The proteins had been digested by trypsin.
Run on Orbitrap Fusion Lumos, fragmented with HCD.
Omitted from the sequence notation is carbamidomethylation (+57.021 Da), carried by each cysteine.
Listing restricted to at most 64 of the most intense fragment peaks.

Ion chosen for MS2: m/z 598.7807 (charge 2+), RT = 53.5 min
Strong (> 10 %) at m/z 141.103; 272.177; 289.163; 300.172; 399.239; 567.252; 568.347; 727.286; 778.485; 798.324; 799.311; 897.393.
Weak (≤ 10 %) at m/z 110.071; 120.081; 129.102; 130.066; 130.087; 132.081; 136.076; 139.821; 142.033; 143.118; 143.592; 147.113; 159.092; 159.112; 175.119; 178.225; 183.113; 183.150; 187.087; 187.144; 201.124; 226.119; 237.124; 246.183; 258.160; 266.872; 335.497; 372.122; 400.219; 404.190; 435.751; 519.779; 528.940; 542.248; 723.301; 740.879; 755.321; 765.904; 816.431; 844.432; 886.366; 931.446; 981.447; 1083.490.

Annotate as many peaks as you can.
175.119 = y1 +R, 289.163 = y3 +GG, 404.190 = y4 +N[Deamidated], 567.252 = y5 +Y, 727.286 = y6 +C, 798.324 = y7 +A, 897.393 = y8 +V, 300.172 = b2 +LW, 399.239 = b3 +V, 272.177 = a2, 136.076 = Y immonium, 159.092 = W immonium

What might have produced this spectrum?
LWVACYN[Deamidated]GGR (99%)

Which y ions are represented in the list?
y1, y3, y4, y5, y6, y7 and y8.

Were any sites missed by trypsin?
Missed cleavages: none.

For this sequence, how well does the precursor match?
The error is +2.0 ppm relative to the theoretical m/z of 598.7795.